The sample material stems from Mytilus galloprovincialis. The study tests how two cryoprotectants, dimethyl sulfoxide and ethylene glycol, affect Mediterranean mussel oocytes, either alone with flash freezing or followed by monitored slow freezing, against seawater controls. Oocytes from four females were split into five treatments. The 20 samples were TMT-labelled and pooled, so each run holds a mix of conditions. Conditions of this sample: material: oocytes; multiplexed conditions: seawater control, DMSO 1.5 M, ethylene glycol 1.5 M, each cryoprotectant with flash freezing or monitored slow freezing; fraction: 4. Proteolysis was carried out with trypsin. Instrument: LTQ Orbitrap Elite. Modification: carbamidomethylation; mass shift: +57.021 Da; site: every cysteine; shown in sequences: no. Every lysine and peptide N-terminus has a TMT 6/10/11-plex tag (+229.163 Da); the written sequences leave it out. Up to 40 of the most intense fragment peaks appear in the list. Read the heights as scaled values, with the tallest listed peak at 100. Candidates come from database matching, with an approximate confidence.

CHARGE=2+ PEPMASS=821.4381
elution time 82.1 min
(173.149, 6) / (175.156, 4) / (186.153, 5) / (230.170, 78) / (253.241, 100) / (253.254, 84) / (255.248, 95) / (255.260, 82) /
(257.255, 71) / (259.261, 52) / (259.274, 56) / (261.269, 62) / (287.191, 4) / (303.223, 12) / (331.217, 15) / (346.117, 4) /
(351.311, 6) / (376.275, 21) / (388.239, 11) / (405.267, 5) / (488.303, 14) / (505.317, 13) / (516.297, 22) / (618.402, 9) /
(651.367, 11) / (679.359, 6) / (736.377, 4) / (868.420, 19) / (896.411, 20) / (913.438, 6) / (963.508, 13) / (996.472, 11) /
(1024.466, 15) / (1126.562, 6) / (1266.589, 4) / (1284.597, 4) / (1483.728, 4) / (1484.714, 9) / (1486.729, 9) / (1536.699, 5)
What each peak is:
ion	m/z
tag ion	230.17
a1	303.22
b1	331.22
y1	376.28
b2	388.24
a3	488.30
y2	505.32
b3	516.30
y3	618.40
a4	651.37
b4	679.36
b5	736.38
a6	868.42
b6	896.41
y6	963.51
a7	996.47
b7	1024.47
y7	1126.56
b9	1266.59
Likeliest peptide: TGQYGCQLEK (high)
Cleavages seen: 9 of 9
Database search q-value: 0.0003